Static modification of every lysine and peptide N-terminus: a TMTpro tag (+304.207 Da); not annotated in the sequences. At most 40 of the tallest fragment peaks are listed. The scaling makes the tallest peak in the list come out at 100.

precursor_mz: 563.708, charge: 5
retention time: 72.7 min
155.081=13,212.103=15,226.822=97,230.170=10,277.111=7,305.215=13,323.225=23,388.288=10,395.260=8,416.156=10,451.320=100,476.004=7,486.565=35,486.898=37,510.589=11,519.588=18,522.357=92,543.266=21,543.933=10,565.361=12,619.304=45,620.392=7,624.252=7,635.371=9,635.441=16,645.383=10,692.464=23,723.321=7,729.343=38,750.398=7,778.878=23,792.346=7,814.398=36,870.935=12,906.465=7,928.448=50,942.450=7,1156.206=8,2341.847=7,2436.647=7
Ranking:
* HYDHAVSPMDVALDIGPGLAK, 0.99
Formula: C114[13C]14H202N28[15N]4O36S
Measured neutral mass: 2813.504 Da
Peak assignments:
- y1, 451.32
- y2, 522.36
- y3, 635.44
- y4, 692.46
- y5^2, 395.26
- b10^2, 729.34
- b10^3, 486.57
- b11^2, 778.88
- b11^3, 519.59
- b12^2, 814.40
- b12^3, 543.27
- b13^2, 870.94
- b14^3, 619.30
- int(GP), 155.08
- int(GPG), 212.10
- int(YDH), 416.16
- cleaved tag, 305.22
- b10^3 13C, 486.90

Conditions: enzyme=trypsin. The mass spectrometer used for acquisition was Orbitrap Fusion Lumos.